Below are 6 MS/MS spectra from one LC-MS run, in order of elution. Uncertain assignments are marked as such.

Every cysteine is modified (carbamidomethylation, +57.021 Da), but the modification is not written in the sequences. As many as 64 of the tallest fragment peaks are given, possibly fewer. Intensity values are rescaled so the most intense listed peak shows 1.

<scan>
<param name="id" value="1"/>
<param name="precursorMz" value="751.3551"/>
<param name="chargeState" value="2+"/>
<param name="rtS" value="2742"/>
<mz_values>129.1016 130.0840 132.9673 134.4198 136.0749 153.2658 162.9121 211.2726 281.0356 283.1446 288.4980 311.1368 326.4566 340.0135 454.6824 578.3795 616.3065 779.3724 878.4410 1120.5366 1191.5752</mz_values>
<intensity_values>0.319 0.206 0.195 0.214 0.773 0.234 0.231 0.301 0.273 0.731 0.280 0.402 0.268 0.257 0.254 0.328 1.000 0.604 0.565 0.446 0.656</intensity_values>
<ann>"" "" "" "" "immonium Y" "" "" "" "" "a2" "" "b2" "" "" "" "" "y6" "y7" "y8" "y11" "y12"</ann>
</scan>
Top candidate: FYAGGQVYPGEASR - 90%
Formula: C68H96N18O21; Calculated mass: 1500.6997 Da; Precursor mass error: -2.7 ppm; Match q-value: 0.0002; Protein: Peroxiredoxin-4 (PRDX4, Q13162); Location: 53-66; Protein's organism: Homo sapiens; Measured neutral mass: 1500.696 Da

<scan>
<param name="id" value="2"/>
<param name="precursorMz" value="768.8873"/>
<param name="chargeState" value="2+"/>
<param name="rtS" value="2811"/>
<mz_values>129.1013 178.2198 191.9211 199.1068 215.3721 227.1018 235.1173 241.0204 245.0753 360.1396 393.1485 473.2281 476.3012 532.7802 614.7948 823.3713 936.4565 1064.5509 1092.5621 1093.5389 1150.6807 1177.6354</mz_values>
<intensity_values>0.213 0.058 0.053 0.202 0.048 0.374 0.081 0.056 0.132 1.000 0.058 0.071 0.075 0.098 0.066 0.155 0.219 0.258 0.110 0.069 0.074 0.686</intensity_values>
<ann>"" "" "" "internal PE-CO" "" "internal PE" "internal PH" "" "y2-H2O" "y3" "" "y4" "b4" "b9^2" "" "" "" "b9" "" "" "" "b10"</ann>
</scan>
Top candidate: IKPHLMSQELPED - 80%
Measured neutral mass: 1535.760 Da

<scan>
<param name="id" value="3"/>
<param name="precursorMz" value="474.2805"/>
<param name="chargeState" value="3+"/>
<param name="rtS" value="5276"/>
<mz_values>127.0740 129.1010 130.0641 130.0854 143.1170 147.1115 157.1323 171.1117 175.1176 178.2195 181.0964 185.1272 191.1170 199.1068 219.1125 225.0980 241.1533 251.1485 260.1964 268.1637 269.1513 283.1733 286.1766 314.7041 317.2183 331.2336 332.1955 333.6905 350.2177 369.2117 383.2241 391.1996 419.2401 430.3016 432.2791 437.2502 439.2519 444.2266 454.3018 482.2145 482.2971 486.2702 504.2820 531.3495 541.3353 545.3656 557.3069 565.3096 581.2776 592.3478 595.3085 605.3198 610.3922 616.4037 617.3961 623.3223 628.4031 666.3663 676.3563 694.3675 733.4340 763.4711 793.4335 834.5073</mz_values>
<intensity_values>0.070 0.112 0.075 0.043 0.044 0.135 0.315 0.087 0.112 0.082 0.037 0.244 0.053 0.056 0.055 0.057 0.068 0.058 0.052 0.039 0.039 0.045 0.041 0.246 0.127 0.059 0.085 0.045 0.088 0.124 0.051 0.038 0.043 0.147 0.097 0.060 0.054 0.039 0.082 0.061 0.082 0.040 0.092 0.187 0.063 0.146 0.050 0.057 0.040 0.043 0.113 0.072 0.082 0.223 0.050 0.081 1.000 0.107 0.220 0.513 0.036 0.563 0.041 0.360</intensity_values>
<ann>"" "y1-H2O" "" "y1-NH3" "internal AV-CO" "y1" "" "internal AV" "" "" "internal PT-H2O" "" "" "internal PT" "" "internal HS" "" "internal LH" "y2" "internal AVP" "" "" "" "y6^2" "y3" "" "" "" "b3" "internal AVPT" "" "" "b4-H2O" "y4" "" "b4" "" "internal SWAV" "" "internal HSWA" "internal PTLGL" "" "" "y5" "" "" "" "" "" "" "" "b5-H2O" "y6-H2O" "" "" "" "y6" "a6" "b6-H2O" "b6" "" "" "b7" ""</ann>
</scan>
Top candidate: VLHSWAVPTLGLK - 99%
Formula: C68H109N17O16; Calculated mass: 1419.8238 Da; Precursor mass error: -2.9 ppm; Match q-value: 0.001; Protein: Cytochrome c oxidase subunit 2 (MT-CO2, P00403); Location: 159-171; Protein's organism: Homo sapiens; Measured neutral mass: 1419.820 Da

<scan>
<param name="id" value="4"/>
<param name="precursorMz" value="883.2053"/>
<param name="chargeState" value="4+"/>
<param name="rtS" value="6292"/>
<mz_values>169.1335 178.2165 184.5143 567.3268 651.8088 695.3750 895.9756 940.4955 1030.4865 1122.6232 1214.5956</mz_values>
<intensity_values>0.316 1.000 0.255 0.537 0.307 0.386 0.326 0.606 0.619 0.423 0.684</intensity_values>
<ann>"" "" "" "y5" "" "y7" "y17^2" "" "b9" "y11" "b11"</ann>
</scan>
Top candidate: SVDRLDETNLAPVLQSPDGNWVALKDGAPPPTR isolated at M+1 - 60%
Measured neutral mass: 3528.792 Da (M+1 peak)

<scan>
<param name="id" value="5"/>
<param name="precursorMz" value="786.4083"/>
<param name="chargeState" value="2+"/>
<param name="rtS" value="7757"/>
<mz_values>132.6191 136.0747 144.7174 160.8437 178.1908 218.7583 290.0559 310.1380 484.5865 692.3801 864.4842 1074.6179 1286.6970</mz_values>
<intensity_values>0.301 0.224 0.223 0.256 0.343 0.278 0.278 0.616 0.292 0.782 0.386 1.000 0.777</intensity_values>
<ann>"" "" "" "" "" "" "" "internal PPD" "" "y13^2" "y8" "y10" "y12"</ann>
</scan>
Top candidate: MGPPDPILGVTEAFK - 90%
Formula: C72H114N16O21S; Calculated mass: 1570.8065 Da; Precursor mass error: -2.8 ppm; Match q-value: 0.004; Protein: Aspartate aminotransferase, mitochondrial (GOT2, P00505); Location: 38-52; Protein's organism: Homo sapiens; Measured neutral mass: 1570.802 Da

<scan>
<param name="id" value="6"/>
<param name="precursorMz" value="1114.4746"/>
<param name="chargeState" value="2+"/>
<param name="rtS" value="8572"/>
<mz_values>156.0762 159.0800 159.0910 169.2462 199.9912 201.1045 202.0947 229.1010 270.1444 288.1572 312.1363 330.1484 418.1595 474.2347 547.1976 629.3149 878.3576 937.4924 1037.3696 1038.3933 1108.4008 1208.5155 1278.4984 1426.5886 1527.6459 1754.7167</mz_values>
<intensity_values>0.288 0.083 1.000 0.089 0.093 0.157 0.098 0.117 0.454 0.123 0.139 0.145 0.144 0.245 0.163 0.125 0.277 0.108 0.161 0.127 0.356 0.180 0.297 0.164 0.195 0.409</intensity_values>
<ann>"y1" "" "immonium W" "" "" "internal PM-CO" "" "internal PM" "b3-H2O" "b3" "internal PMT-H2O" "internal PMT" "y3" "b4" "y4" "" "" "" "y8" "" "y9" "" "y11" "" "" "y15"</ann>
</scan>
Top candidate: SSLWPMTFGLACCAVEMMH - 90%
Formula: C96H146N24O27S5; Calculated mass: 2226.9393 Da; Precursor mass error: -2.1 ppm; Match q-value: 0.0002; Protein: NADH dehydrogenase [ubiquinone] iron-sulfur protein 7, mitochondrial (NDUFS7, O75251); Location: 77-95; Protein's organism: Homo sapiens; Measured neutral mass: 2226.935 Da

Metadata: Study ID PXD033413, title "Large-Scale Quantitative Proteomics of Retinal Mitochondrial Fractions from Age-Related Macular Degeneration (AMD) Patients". The sample was sourced from Homo sapiens. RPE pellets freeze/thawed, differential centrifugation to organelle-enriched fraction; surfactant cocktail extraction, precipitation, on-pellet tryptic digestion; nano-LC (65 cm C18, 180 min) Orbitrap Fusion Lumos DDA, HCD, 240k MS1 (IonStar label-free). The sample: material: retinal pigment epithelium, organelle-enriched fraction; clinical group: early AMD (Minnesota Grading System stage 2). For digestion, trypsin was used. Instrument for these spectra: Orbitrap Fusion Lumos.